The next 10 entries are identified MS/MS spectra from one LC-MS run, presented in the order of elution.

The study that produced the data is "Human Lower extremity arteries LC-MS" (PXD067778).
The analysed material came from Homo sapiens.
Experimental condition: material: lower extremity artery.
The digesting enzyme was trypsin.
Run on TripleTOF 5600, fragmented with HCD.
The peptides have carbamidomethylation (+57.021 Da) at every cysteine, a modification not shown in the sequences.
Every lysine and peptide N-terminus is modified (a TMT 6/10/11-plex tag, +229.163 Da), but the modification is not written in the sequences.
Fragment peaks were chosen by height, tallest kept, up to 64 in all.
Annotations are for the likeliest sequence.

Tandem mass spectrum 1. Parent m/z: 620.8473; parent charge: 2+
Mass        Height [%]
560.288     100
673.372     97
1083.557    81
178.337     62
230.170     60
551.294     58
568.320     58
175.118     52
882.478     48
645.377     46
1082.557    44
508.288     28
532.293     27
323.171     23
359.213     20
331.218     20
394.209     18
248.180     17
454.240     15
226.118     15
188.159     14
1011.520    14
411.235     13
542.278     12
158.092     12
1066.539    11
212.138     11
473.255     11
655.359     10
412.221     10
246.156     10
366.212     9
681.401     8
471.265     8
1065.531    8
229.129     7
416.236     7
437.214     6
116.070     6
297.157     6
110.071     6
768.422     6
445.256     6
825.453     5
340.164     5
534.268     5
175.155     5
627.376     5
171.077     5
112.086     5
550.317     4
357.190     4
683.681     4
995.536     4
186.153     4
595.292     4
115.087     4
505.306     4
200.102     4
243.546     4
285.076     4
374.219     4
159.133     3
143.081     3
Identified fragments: 112.086 = imm. R-NH3, 158.092 = y1-NH3, 175.118 = y1, 200.102 = internal QA, 226.118 = internal PQ, 229.129 = y2-NH3, 230.170 = intact tag, 246.156 = y2, 297.157 = internal PQA, 323.171 = internal PPQ, 331.218 = a1, 357.190 = y3-NH3, 359.213 = b1, 394.209 = internal PPQA, 416.236 = b2, 445.256 = a3, 454.240 = y4-NH3, 471.265 = y4, 473.255 = b3, 532.293 = a4, 542.278 = b4-H2O, 551.294 = y5-NH3, 560.288 = b4, 568.320 = y5, 645.377 = a5, 655.359 = b5-H2O, 673.372 = b5, 681.401 = y6, 825.453 = y8, 882.478 = y9, 995.536 = b8
Putative peptide: EGGSLPPQAR
Estimated confidence: very high, 99%

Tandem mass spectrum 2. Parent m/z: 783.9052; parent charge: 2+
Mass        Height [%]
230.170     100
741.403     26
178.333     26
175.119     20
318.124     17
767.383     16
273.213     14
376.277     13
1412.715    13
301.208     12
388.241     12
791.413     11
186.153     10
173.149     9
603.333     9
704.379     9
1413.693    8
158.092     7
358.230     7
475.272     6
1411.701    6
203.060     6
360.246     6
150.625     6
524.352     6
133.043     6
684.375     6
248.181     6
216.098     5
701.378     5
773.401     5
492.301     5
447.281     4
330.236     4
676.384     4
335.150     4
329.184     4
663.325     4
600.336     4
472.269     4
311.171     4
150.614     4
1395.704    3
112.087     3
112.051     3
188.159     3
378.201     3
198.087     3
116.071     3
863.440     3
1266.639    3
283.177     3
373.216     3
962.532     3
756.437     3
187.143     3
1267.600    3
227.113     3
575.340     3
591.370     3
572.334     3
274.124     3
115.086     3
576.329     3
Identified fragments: 112.087 = imm. R-NH3, 133.043 = imm. C(cam), 158.092 = y1-NH3, 175.119 = y1, 198.087 = internal GGT-H2O, 216.098 = internal GGT, 230.170 = intact tag, 273.213 = a1, 301.208 = b1, 318.124 = y2-NH3, 329.184 = internal LGGT, 335.150 = y2, 360.246 = a2, 388.241 = b2, 447.281 = a3, 475.272 = b3, 575.340 = a4, 603.333 = b4, 663.325 = y6, 676.384 = a5, 704.379 = b5, 773.401 = b6-H2O, 791.413 = b6, 863.440 = y8
Putative peptide: ASSQTSLGGTICR
Estimated confidence: high, 90%

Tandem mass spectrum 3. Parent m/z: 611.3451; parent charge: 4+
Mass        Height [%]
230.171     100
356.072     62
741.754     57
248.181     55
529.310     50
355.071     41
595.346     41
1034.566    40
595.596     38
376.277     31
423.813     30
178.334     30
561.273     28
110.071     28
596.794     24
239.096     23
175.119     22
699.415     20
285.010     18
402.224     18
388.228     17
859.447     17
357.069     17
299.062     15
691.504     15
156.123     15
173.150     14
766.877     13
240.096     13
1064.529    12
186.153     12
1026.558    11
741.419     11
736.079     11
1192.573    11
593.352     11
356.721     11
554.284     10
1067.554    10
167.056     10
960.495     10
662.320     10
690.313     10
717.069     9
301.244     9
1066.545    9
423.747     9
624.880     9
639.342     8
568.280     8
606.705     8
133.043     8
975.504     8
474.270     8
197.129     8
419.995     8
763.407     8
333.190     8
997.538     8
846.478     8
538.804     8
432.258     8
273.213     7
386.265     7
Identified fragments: 230.171 = intact tag, 376.277 = y1, 423.813 = y3^2+, 561.273 = b3, 595.346 = precursor-CH4SO^4+, 595.596 = precursor-CH4SO^4+ isotope, 624.880 = y7^2+, 662.320 = a4, 690.313 = b4
Putative peptide: SEDEM(ox)KASEDLKK
Estimated confidence: high, 90%
Probable second peptide in the scan: RGSLCATCGLPVTGR (3+), giving 175.119 = y1, 333.190 = y3, 432.258 = y4, 529.310 = y5, 699.415 = y7, 859.447 = y8, 960.495 = y9, 1192.573 = b9

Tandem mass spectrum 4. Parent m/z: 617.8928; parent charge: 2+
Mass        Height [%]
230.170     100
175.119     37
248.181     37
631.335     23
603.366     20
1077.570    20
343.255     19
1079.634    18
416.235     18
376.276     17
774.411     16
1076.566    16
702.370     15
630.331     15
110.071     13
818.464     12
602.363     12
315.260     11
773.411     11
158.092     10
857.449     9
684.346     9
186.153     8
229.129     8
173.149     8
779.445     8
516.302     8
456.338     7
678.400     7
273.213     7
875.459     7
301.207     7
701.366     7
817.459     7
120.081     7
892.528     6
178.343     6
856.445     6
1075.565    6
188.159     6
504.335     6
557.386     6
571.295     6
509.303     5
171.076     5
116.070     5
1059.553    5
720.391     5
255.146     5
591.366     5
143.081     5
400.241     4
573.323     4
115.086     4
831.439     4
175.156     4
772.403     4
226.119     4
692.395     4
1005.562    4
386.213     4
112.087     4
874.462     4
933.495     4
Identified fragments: 230.170 = intact tag, 315.260 = a1, 343.255 = b1, 376.276 = y1, 456.338 = b2, 504.335 = y2, 557.386 = b3, 591.366 = y3, 678.400 = y4, 779.445 = y5, 892.528 = y6
Putative peptide: LLTSSQK
Estimated confidence: high, 90%
Probable second peptide in the scan: ADVDAATLAR (2+), giving 175.119 = y1, 416.235 = b2, 602.363 = y6, 630.331 = b4, 701.366 = b5, 772.403 = b6

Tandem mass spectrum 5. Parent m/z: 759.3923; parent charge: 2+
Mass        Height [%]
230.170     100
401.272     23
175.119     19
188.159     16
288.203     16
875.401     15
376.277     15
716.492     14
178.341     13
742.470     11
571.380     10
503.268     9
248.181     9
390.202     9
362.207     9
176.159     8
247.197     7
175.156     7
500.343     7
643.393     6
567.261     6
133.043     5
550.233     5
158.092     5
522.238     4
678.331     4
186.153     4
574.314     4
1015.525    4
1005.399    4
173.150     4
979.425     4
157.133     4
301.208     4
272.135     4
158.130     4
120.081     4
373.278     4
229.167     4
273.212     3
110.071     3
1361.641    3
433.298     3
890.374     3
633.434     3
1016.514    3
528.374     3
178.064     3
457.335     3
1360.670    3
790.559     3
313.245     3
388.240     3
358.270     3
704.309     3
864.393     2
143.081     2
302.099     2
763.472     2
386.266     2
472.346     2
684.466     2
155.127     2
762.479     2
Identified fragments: 158.092 = y1-NH3, 175.119 = y1, 230.170 = intact tag, 272.135 = y2-NH3, 273.212 = a1, 301.208 = b1, 388.240 = b2, 503.268 = b3, 574.314 = b4, 643.393 = y6, 875.401 = b7, 1015.525 = y10
Putative peptide: ASDAEGDVAALNR
Estimated confidence: very high, 99%

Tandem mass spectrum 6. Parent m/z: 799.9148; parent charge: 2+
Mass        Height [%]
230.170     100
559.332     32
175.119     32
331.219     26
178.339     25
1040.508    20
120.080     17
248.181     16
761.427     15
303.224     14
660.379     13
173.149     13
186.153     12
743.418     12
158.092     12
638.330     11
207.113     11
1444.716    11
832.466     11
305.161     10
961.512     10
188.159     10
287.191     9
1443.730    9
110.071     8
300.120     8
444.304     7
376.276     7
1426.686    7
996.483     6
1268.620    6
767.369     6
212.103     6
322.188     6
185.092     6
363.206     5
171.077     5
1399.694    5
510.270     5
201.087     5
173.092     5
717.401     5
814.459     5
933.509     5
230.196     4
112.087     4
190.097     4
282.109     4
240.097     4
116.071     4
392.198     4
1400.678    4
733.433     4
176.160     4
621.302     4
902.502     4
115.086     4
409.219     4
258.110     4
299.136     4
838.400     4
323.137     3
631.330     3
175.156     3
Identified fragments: 112.087 = imm. R-NH3, 120.080 = imm. F, 158.092 = y1-NH3, 173.092 = internal TA, 175.119 = y1, 201.087 = internal AE, 230.170 = intact tag, 240.097 = internal EQ-H2O, 258.110 = internal EQ, 303.224 = a1, 305.161 = y2-NH3, 322.188 = y2, 331.219 = b1, 392.198 = y3-NH3, 409.219 = y3, 444.304 = b2, 510.270 = y4, 559.332 = b3, 621.302 = y5-NH3, 638.330 = y5, 660.379 = b4, 733.433 = a5, 743.418 = b5-H2O, 761.427 = b5, 767.369 = y6, 814.459 = b6-H2O, 832.466 = b6, 838.400 = y7, 933.509 = a7, 961.512 = b7, 1040.508 = y9, 1268.620 = y11
Putative peptide: TIDTTAEQTSFR
Estimated confidence: very high, 99%

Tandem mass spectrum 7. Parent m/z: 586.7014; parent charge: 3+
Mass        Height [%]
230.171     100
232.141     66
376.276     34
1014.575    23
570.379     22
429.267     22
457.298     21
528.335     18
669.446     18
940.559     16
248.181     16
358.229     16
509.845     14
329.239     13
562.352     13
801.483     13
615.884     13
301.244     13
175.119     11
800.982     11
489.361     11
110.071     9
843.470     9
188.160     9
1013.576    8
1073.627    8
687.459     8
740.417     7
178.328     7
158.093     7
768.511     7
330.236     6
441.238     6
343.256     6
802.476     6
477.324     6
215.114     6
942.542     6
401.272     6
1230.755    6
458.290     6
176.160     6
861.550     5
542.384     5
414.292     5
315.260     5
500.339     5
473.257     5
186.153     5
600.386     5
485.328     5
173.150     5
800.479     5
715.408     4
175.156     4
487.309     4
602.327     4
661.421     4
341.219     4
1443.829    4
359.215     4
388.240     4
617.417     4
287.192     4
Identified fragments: 230.171 = intact tag, 330.236 = a1, 358.229 = b1, 376.276 = y1, 401.272 = a2, 429.267 = b2, 500.339 = a3, 509.845 = y4^2+, 528.335 = b3, 562.352 = y2, 615.884 = y6^2+, 661.421 = y3, 740.417 = b5, 1230.755 = y6
Putative peptide: QAVPDKVWK
Estimated confidence: very high, 99%

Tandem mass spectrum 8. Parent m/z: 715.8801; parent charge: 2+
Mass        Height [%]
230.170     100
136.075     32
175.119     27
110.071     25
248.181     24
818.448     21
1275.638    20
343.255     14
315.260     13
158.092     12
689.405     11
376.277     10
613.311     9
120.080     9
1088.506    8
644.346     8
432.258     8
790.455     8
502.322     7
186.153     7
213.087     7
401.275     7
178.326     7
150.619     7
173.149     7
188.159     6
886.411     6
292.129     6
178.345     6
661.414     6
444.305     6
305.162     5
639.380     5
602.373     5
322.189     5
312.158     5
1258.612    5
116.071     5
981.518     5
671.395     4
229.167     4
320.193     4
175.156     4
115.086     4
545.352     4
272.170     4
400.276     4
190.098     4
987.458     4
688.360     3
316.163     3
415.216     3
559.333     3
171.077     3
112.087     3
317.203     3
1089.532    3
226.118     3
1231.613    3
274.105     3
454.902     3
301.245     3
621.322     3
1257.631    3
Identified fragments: 112.087 = imm. R-NH3, 120.080 = imm. F, 136.075 = imm. Y, 158.092 = y1-NH3, 175.119 = y1, 230.170 = intact tag, 274.105 = internal GSE, 305.162 = y2-NH3, 315.260 = a1, 322.189 = y2, 343.255 = b1, 444.305 = b2, 545.352 = b3, 602.373 = b4, 613.311 = y4, 661.414 = a5, 671.395 = b5-H2O, 689.405 = b5, 790.455 = a6, 818.448 = b6, 886.411 = y7, 981.518 = b7, 987.458 = y8, 1088.506 = y9
Putative peptide: LTTGSEYQFR
Estimated confidence: very high, 99%

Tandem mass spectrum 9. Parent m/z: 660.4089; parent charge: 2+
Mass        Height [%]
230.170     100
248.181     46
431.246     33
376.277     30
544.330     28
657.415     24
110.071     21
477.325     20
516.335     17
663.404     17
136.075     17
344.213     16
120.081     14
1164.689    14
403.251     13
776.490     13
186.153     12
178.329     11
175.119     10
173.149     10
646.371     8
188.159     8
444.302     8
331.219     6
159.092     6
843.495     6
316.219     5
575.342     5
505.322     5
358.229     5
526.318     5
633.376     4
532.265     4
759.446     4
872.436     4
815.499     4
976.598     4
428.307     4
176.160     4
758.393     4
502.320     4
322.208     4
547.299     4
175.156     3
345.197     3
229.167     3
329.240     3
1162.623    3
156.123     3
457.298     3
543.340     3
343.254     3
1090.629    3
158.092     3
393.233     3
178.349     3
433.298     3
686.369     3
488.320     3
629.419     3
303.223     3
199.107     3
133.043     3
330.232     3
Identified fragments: 159.092 = imm. W, 230.170 = intact tag, 316.219 = a1, 344.213 = b1, 376.277 = y1, 403.251 = a2, 431.246 = b2, 477.325 = y2, 516.335 = a3, 526.318 = b3-H2O, 544.330 = b3, 629.419 = a4, 646.371 = y3-NH3, 657.415 = b4, 663.404 = y3, 776.490 = y4, 815.499 = a5, 843.495 = b5, 976.598 = y6
Putative peptide: NSILWTK
Estimated confidence: very high, 99%

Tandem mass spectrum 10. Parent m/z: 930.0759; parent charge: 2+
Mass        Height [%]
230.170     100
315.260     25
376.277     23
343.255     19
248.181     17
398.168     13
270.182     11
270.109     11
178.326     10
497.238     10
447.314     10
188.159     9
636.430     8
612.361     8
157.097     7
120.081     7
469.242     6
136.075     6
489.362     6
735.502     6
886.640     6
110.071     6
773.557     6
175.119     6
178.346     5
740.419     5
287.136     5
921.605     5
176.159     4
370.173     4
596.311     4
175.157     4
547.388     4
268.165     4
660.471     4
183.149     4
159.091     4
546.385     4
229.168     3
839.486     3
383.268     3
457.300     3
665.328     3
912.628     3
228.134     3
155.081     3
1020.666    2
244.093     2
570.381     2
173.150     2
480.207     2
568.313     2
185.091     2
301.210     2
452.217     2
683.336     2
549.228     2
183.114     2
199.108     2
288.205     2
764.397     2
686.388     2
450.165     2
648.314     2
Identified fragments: 120.081 = imm. F, 230.170 = intact tag, 270.109 = internal PGD, 315.260 = a1, 343.255 = b1, 376.277 = y1, 398.168 = internal PGDQ, 489.362 = y2, 497.238 = internal PGDQV, 596.311 = internal PGDQVV, 612.361 = b4, 636.430 = y3, 735.502 = y4, 740.419 = b5, 839.486 = b6, 921.605 = y6, 1020.666 = y7
Putative peptide: IPGDQVVSVVFIK
Estimated confidence: very high, 99%